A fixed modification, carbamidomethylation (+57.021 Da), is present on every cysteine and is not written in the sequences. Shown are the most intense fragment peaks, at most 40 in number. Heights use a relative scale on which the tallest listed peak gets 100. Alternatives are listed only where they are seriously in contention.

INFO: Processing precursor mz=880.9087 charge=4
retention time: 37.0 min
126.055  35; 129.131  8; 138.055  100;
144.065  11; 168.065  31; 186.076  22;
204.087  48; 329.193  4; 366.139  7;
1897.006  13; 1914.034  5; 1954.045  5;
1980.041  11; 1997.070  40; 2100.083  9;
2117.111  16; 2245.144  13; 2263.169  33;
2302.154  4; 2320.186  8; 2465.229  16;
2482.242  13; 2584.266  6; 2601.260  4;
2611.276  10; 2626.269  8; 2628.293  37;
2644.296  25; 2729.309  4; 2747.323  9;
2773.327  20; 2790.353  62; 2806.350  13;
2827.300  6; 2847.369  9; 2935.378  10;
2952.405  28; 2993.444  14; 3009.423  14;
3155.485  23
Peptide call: none found

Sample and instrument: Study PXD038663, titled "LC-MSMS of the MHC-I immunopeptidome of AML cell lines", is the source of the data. Sample: Homo sapiens. Conditions of this sample: strain: THP-1; material: cells; health: childhood acute monocytic leukemia; extract: MHC-I immunoprecipitated peptides (W6/32); medium: RPMI 1640 with 10% FBS. The proteins had been digested by trypsin. Mass spectrometer: Orbitrap Exploris 480.